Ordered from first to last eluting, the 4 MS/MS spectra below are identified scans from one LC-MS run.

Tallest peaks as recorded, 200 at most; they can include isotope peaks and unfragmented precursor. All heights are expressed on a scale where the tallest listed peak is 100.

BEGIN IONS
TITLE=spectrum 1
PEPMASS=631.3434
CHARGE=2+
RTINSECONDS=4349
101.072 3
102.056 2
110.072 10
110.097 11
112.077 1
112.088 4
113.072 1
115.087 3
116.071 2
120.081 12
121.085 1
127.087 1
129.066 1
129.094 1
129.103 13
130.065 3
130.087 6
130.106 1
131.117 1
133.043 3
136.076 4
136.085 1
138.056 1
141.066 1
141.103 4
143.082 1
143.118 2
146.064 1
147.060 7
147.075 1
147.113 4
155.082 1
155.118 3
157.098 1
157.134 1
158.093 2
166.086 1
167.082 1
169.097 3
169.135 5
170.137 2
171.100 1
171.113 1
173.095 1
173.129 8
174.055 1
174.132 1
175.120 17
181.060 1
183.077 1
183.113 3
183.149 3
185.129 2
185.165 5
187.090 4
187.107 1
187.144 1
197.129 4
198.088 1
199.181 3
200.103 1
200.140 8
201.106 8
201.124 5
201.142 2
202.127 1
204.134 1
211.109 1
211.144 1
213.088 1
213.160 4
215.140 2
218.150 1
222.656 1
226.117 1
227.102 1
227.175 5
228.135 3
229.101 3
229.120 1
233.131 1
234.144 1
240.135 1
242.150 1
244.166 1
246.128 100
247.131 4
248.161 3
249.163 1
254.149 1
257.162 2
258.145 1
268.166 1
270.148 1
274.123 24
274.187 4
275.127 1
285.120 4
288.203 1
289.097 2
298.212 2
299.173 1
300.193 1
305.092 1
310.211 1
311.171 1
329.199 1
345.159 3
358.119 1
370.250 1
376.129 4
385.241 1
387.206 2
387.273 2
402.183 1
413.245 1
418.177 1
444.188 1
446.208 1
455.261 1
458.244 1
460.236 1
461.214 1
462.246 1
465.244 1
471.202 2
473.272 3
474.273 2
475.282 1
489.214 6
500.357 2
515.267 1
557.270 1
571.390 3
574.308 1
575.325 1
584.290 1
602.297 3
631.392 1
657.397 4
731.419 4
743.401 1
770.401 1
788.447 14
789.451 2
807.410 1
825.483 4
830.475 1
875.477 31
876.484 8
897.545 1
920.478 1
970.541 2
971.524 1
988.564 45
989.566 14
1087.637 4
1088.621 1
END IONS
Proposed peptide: [Carbamyl]-MVLSGC[Carbamidomethyl]AIIVR (confidence 99%)
Backbone bonds with an ion: 10 of 10
Protein: Staphylococcal nuclease domain-containing protein 1 (SND1, Q7KZF4)
Precursor neutral mass: 1260.672 Da
Fragment matches:
* 175.120 = y1
* 274.187 = y2
* 387.273 = y3
* 500.357 = y4
* 571.390 = y5
* 731.419 = y6
* 788.447 = y7
* 875.477 = y8
* 988.564 = y9
* 1087.637 = y10
* 274.123 = b2
* 387.206 = b3
* 158.093 = y1-NH3
* 257.162 = y2-NH3
* 370.250 = y3-NH3
* 970.541 = y9-H2O
* 147.060 = a1
* 246.128 = a2
* 157.134 = int. AI-CO
* 173.129 = int. LS-CO
* 183.113 = int. LS-H2O
* 185.129 = int. AI
* 185.165 = int. VL-CO
* 199.181 = int. II-CO
* 201.124 = int. LS
* 213.160 = int. VL
* 227.175 = int. II
* 240.135 = int. LSG-H2O
* 258.145 = int. LSG
* 289.097 = int. GC[Carbamidomethyl]A
* 298.212 = int. AII
* 300.193 = int. VLS
* 305.092 = int. SGC[Carbamidomethyl]
* 345.159 = int. C[Carbamidomethyl]AI
* 376.129 = int. SGC[Carbamidomethyl]A
* 402.183 = int. GC[Carbamidomethyl]AI
* 418.177 = int. LSGC[Carbamidomethyl]
* 458.244 = int. C[Carbamidomethyl]AII
* 112.088 = immonium R-NH3
* 133.043 = immonium C(cam)
* 174.132 = int. LS-CO+i
* 202.127 = int. LS+i
* 247.131 = a2+i
* 275.127 = b2+i
* 789.451 = y7+i
* 876.484 = y8+i
* 989.566 = y9+i

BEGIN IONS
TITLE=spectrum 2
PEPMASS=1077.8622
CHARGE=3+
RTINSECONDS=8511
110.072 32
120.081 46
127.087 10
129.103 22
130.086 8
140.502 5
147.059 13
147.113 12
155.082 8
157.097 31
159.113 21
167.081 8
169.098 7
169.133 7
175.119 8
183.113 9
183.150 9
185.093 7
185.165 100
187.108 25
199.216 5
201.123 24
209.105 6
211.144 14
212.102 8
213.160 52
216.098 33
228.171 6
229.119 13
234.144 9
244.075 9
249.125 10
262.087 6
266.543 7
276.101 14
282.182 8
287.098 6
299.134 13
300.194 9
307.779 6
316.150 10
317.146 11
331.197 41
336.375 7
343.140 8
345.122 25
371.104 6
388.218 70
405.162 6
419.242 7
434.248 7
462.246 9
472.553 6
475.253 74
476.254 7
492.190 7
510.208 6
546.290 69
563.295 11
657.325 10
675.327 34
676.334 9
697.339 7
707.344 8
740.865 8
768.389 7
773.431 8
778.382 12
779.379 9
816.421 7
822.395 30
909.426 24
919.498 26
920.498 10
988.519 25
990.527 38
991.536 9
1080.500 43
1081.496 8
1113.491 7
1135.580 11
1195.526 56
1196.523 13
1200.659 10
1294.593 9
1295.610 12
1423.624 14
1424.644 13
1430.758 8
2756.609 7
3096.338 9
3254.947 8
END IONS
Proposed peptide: [Carbamyl]-LVSQTGPVHAPIFTMSVEVDGNSFEASGPSK (confidence 90%)
Backbone bonds with an ion: 14 of 30
Protein: Interleukin enhancer-binding factor 3 (ILF3, Q12906)
Precursor neutral mass: 3230.565 Da
Fragment matches:
* 147.113 = y1
* 234.144 = y2
* 331.197 = y3
* 388.218 = y4
* 475.253 = y5
* 546.290 = y6
* 675.327 = y7
* 822.395 = y8
* 909.426 = y9
* 1080.500 = y11
* 1195.526 = y12
* 1294.593 = y13
* 1423.624 = y14
* 157.097 = b1
* 130.086 = y1-NH3
* 657.325 = y7-H2O
* 129.103 = a1
* 228.171 = a2
* 127.087 = int. GP-CO
* 155.082 = int. GP
* 159.113 = int. VS-CO
* 167.081 = int. PS-H2O
* 169.098 = int. AP
* 183.150 = int. PI-CO
* 185.093 = int. PS
* 187.108 = int. VS
* 201.123 = int. VE-CO
* 209.105 = int. HA
* 211.144 = int. PI
* 216.098 = int. SQ
* 229.119 = int. VE
* 249.125 = int. FT
* 282.182 = int. API
* 287.098 = int. DGN
* 299.134 = int. SQT-H2O
* 316.150 = int. SVE
* 317.146 = int. SQT
* 419.242 = int. HAPI
* 110.072 = immonium H
* 120.081 = immonium F
* 476.254 = y5+i
* 676.334 = y7+i
* 1081.496 = y11+i
* 1196.523 = y12+i

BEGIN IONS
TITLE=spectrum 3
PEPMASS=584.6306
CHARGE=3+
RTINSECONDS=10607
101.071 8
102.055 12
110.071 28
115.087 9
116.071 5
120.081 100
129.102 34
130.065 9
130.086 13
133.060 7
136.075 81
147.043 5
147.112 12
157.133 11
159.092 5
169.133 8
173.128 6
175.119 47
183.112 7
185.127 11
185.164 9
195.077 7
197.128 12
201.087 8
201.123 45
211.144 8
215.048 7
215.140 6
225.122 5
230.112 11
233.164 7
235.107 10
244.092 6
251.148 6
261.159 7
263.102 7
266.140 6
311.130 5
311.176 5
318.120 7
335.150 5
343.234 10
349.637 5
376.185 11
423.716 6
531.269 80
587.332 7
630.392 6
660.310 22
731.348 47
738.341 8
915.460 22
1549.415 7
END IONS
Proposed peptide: YAQDFLVAIAEPVC[Carbamidomethyl]R (confidence 99%)
Backbone bonds with an ion: 8 of 14
Protein: General transcription and DNA repair factor IIH helicase/translocase subunit XPB (ERCC3, P19447)
Precursor neutral mass: 1750.870 Da
Fragment matches:
* 175.119 = y1
* 335.150 = y2
* 531.269 = y4
* 266.140 = y4^2
* 660.310 = y5
* 731.348 = y6
* 915.460 = y8
* 235.107 = b2
* 738.341 = b6
* 318.120 = y2-NH3
* 157.133 = int. AI-CO
* 169.133 = int. PV-CO
* 185.127 = int. AI
* 197.128 = int. PV
* 201.087 = int. AE
* 233.164 = int. FL-CO
* 244.092 = int. QD
* 261.159 = int. FL
* 263.102 = int. DF
* 376.185 = int. DFL
* 101.071 = immonium Q
* 102.055 = immonium E
* 120.081 = immonium F
* 136.075 = immonium Y

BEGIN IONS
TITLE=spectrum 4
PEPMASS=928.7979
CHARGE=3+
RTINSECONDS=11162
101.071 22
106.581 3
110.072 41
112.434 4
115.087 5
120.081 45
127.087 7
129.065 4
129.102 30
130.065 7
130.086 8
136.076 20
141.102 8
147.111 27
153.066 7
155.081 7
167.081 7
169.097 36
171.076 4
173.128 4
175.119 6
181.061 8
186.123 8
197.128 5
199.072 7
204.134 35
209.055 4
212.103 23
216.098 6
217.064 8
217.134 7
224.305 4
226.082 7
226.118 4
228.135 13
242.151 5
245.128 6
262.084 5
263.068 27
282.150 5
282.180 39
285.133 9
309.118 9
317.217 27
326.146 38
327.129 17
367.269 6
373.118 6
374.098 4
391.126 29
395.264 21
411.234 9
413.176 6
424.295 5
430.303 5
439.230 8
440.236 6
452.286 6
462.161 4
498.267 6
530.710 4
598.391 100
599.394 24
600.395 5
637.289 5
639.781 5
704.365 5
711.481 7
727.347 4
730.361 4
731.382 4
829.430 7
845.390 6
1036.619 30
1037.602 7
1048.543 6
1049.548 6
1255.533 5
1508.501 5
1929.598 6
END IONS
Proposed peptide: M[Oxidation]DQADAQFHFVLNQSPNNIPALLGK (confidence 90%)
Backbone bonds with an ion: 11 of 24
Protein: RNA polymerase-associated protein CTR9 homolog (CTR9, Q6PD62)
Precursor neutral mass: 2783.372 Da
Fragment matches:
* 147.111 = y1
* 204.134 = y2
* 317.217 = y3
* 430.303 = y4
* 598.391 = y6
* 711.481 = y7
* 1036.619 = y10
* 263.068 = b2
* 391.126 = b3
* 462.161 = b4
* 530.710 = b9^2
* 129.102 = y1-H2O
* 130.086 = y1-NH3
* 186.123 = y2-H2O
* 199.072 = b2-CH4SO
* 327.129 = b3-CH4SO
* 373.118 = b3-H2O
* 374.098 = b3-NH3
* 141.102 = int. PA-CO
* 169.097 = int. PA
* 212.103 = int. PN
* 216.098 = int. QS
* 228.135 = int. LN
* 282.180 = int. IPA
* 285.133 = int. FH
* 326.146 = int. PNN
* 395.264 = int. IPAL
* 413.176 = int. SPNN
* 439.230 = int. PNNI
* 452.286 = int. PALLG
* 101.071 = immonium Q
* 110.072 = immonium H
* 120.081 = immonium F
* 599.394 = y6+i
* 600.395 = y6+2i

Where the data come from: The sample is from Homo sapiens. Sample details: strain: HUVEC (primary human umbilical vein endothelial cells); material: endothelial cells; treatment: interleukin 1-beta; extract: nuclear protein fraction; method: label-free DDA, Q Exactive. Proteolysis: trypsin. Fragment ions were generated by HCD.